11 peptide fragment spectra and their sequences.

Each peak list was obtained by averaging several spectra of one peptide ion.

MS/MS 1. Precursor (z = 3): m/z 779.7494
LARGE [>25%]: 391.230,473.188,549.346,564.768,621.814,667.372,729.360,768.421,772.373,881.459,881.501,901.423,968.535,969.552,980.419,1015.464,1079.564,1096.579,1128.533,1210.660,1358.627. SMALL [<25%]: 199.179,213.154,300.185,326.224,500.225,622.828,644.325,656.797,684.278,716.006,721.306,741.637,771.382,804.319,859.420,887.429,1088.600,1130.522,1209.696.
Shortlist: {"VISSQEQNEIIQSLTYIPFK": "99%"}
Share of listed intensity explained: 55%
Stretches of unproven order: V1-I2, S4-E6, N8-E9, Y16-I17, P18-K20
Fragment annotation: 391.230: y3 | 667.372: y5 | 768.421: y6 | 881.501: y7 | 968.535: y8 | 1096.579: y9 | 1209.696: y10 | 213.154: b2 | 300.185: b3 | 644.325: b6 | 772.373: b7 | 1015.464: b9 | 1128.533: b10 | 1079.564: y9-NH3 | 473.188: internal-SQEQ | 969.552: y8 isotope

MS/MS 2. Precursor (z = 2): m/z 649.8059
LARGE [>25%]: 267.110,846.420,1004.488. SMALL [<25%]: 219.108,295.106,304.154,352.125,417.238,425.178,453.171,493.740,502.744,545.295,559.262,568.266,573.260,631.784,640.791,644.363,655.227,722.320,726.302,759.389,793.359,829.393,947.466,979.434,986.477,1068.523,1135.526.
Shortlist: {"YMGTSDVQLER": "99%"}
Share of listed intensity explained: 87%
Stretches of unproven order: E10-R11
Fragment annotation: 304.154: y2 | 417.238: y3 | 545.295: y4 | 644.363: y5 | 759.389: y6 | 846.420: y7 | 947.466: y8 | 1004.488: y9 | 502.744: y9²⁺ | 1135.526: y10 | 568.266: y10²⁺ | 295.106: b2 | 352.125: b3 | 453.171: b4 | 655.227: b6 | 829.393: y7-NH3 | 986.477: y9-H2O | 493.740: y9-H2O²⁺ | 559.262: y10-H2O²⁺ | 267.110: a2 | 425.178: a4 | 640.791: p-H2O²⁺

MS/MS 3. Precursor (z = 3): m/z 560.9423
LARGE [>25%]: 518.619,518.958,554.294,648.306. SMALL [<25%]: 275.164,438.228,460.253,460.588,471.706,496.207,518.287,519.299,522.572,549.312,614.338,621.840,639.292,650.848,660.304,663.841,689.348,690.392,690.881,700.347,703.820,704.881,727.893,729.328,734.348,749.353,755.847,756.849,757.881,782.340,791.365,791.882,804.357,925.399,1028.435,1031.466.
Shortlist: {"VASQPGISHGSPMQER": "90%"}
Share of listed intensity explained: 23%
Stretches of unproven order: S3-Q4, P5-I7, S8-H9, G10-S11, P12-R16
Fragment annotation: 660.304: y5 | 804.357: y7 | 1028.435: y9 | 648.306: y12²⁺ | 755.847: y14²⁺ | 791.365: y15²⁺ | 729.328: y6-H2O | 639.292: y12-H2O²⁺ | 703.820: y13-NH3²⁺

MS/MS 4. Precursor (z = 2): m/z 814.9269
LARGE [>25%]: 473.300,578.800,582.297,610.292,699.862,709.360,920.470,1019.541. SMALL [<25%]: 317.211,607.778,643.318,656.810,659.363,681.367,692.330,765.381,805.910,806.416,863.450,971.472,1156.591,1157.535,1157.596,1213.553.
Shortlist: {"VMLEHVGGFADGVAVK": "99%"}
Share of listed intensity explained: 95%
Stretches of unproven order: G8-F9, A10-D11, V15-K16
Fragment annotation: 317.211: y3 | 473.300: y5 | 659.363: y7 | 863.450: y9 | 920.470: y10 | 1019.541: y11 | 1156.591: y12 | 578.800: y12²⁺ | 643.318: y13²⁺ | 699.862: y14²⁺ | 765.381: y15²⁺ | 610.292: b5 | 709.360: b6 | 1213.553: b12 | 656.810: b13²⁺ | 692.330: b14²⁺ | 582.297: a5 | 681.367: a6 | 805.910: p-H2O²⁺ | 806.416: p-H2O²⁺ isotope | 1157.596: y12 isotope

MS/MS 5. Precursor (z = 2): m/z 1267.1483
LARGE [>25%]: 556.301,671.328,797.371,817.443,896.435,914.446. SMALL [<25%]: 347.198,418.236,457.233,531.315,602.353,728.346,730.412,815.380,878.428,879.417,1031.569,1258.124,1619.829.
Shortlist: {"VATNAVDGSVPFSEQTISQALATAR": "99%"}
Share of listed intensity explained: 96%
Stretches of unproven order: V1-A5, P11-Q15, T16-I17, T23-R25
Fragment annotation: 347.198: y3 | 418.236: y4 | 531.315: y5 | 602.353: y6 | 730.412: y7 | 817.443: y8 | 1031.569: y10 | 1619.829: y15 | 457.233: b5 | 556.301: b6 | 671.328: b7 | 728.346: b8 | 815.380: b9 | 914.446: b10 | 797.371: b9-H2O | 896.435: b10-H2O | 1258.124: p-H2O²⁺

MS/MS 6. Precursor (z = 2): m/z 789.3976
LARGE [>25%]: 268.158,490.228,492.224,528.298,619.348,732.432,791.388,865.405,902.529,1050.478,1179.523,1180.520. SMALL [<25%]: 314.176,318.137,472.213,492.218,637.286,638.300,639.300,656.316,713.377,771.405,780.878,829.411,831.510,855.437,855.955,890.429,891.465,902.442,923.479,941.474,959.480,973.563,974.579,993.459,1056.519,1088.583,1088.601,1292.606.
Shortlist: {"VSVIEGQDLFPMDK": "99%"}
Share of listed intensity explained: 51%
Stretches of unproven order: V1-V3, D8-L9, P11-K14
Fragment annotation: 490.228: y4 | 637.286: y5 | 865.405: y7 | 993.459: y8 | 1050.478: y9 | 1179.523: y10 | 1292.606: y11 | 528.298: b5 | 713.377: b7 | 941.474: b9 | 472.213: y4-H2O | 638.300: y11-NH3²⁺ | 268.158: b3-H2O | 923.479: b9-H2O | 780.878: p-NH3²⁺ | 1180.520: y10 isotope

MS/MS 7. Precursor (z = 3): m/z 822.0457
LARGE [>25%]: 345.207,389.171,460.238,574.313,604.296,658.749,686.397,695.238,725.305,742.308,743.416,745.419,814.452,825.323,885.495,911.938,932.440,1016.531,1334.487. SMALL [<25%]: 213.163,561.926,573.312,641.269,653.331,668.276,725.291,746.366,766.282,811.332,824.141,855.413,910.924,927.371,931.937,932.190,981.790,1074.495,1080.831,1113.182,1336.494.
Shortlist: {"YGYN[Deamidated]AATGQ[Deamidated]YEDLMAAGIIDPTK": "90%"}
Share of listed intensity explained: 39%
Stretches of unproven order: Y1-T7, G8-L13, P21-K23
Fragment annotation: 345.207: y3 | 460.238: y4 | 573.312: y5 | 686.397: y6 | 743.416: y7 | 814.452: y8 | 885.495: y9 | 1016.531: y10 | 742.308: b7

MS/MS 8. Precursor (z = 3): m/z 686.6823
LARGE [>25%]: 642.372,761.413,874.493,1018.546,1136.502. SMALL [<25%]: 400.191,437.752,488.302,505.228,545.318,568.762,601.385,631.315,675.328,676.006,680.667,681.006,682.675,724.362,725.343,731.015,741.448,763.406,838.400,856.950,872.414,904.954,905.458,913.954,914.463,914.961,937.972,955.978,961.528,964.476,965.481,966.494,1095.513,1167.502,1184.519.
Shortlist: {"VYHPNINSN[Deamidated]GSIC[Carbamidomethyl]LDILK": "95%"}
Share of listed intensity explained: 43%
Stretches of unproven order: V1-H3, P4-I6, N7-N9, D15-K18
Fragment annotation: 488.302: y4 | 601.385: y5 | 761.413: y6 | 874.493: y7 | 437.752: y7²⁺ | 961.528: y8 | 1018.546: y9 | 400.191: b3 | 724.362: b6 | 1184.519: b11 | 1167.502: b11-NH3 | 680.667: p-H2O³⁺ | 681.006: p-H2O³⁺ isotope

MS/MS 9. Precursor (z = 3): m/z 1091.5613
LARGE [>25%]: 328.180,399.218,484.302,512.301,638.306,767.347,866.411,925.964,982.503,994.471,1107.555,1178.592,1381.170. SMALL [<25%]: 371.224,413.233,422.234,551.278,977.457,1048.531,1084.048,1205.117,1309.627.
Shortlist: {"VIDALPVTAHPMTQFTAGIMALQVESEFQK": "90%"}
Share of listed intensity explained: 92%
Stretches of unproven order: V1-D3, P6-G18, F28-K30
Fragment annotation: 422.234: y3 | 551.278: y4 | 638.306: y5 | 767.347: y6 | 866.411: y7 | 994.471: y8 | 1107.555: y9 | 1178.592: y10 | 1309.627: y11 | 1381.170: y25²⁺ | 328.180: b3 | 399.218: b4 | 512.301: b5 | 925.964: b18²⁺ | 982.503: b19²⁺ | 371.224: a4 | 484.302: a5 | 413.233: internal-IDAL

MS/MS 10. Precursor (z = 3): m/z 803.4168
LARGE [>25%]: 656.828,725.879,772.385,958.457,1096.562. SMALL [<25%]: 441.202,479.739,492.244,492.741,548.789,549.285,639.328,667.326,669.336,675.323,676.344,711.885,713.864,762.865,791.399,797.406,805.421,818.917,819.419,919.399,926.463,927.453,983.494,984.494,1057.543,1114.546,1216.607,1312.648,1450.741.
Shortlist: {"TTHTPQFLGLPTGVWPTGGGLDR": "90%"}
Share of listed intensity explained: 90%
Stretches of unproven order: T1-T4, P5-L8, P11-T12, T17-R23
Fragment annotation: 675.323: y7 | 772.385: y8 | 958.457: y9 | 479.739: y9²⁺ | 1057.543: y10 | 1114.546: y11 | 1312.648: y13 | 656.828: y13²⁺ | 984.494: y19²⁺ | 441.202: b4 | 926.463: b8 | 983.494: b9 | 492.244: b9²⁺ | 1096.562: b10 | 548.789: b10²⁺ | 676.344: b13²⁺ | 1450.741: b14 | 725.879: b14²⁺ | 818.917: b15²⁺ | 927.453: y18-NH3²⁺ | 639.328: b12-NH3²⁺ | 667.326: b13-H2O²⁺ | 797.406: p-H2O³⁺ | 549.285: b10²⁺ isotope | 819.419: b15²⁺ isotope

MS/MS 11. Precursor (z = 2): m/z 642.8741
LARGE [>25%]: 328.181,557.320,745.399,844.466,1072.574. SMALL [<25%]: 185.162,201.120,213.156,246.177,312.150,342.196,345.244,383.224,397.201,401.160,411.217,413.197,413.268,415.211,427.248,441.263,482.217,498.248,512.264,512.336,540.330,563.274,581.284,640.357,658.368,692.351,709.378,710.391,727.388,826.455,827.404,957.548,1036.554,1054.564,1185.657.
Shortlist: {"VIDLVSTPDVVK": "99%"}
Share of listed intensity explained: 92%
Stretches of unproven order: P8-D9, V11-K12
Fragment annotation: 246.177: y2 | 345.244: y3 | 557.320: y5 | 658.368: y6 | 745.399: y7 | 844.466: y8 | 957.548: y9 | 1072.574: y10 | 1185.657: y11 | 213.156: b2 | 328.181: b3 | 441.263: b4 | 540.330: b5 | 640.357: y6-H2O | 727.388: y7-H2O | 826.455: y8-H2O | 1054.564: y10-H2O | 710.391: b7-H2O | 185.162: a2 | 413.268: a4 | 512.336: a5 | 312.150: internal-PDV | 342.196: internal-IDL | 401.160: internal-STPD | 411.217: internal-PDVV | 413.197: internal-TPDV | 415.211: internal-DLVS

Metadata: Taxonomy: Zea mays. Fragmentation was carried out by CID.